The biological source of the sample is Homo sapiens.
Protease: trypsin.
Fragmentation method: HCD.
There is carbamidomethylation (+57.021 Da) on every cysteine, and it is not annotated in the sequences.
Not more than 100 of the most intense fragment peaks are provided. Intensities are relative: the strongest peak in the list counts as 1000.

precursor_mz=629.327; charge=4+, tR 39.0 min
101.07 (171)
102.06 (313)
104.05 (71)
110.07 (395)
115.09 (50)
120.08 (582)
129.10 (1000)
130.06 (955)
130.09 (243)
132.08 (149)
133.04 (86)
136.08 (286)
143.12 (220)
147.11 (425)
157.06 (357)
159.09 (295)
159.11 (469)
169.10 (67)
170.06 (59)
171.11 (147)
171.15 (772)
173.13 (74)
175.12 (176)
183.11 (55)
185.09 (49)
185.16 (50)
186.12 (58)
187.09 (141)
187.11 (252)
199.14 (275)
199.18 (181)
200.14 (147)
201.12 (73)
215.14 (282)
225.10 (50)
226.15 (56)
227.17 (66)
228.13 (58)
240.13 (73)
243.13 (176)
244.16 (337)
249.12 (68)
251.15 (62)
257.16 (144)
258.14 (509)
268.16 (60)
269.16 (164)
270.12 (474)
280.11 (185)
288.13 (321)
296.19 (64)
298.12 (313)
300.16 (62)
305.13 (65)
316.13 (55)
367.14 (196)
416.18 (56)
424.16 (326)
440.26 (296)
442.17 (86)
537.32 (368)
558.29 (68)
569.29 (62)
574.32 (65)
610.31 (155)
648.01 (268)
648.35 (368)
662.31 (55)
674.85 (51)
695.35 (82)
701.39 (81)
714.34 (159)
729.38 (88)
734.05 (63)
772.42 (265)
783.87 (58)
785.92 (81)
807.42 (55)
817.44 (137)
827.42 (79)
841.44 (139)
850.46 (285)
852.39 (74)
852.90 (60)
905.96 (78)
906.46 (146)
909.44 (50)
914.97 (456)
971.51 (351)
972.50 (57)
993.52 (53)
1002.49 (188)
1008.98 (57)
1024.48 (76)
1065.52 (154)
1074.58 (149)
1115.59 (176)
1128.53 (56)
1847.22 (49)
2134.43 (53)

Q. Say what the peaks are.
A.
147.11 y1+
574.32 y5+
817.44 y7+
1115.59 y10+
558.29 y10++
729.38 y13++
785.92 y14++
850.46 y15++
914.97 y16++
610.31 y16+++
971.51 y17++
648.01 y17+++
316.13 b2+
1128.53 b10+
714.34 b19+++
129.10 y1-H2O+
130.09 y1-NH3+
257.16 y2-H2O+
258.14 y2-NH3+
841.44 y15-H2O++
905.96 y16-H2O++
906.46 y16-NH3++
298.12 b2-H2O+
442.17 b4-H2O+
783.87 b14-H2O++
102.06 a1+
288.13 a2+
300.16 internal EAV
101.07 imm(Q)
159.09 imm(W)

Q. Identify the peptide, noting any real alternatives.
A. EWSGLLEELARN[Deamidated]GQIDKEAVQK
P(correct): 95%

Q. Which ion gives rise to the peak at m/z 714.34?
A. The ion b19+++ accounts for m/z 714.34: the first 19 residues (EWSGLLEELARNGQIDKEA), charge 3+.

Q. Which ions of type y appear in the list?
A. y1, y5, y7, y10, y13, y14, y15, y16 and y17.

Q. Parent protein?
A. ATP-dependent 6-phosphofructokinase, platelet type (PFKP, Q01813), residues 140 to 161.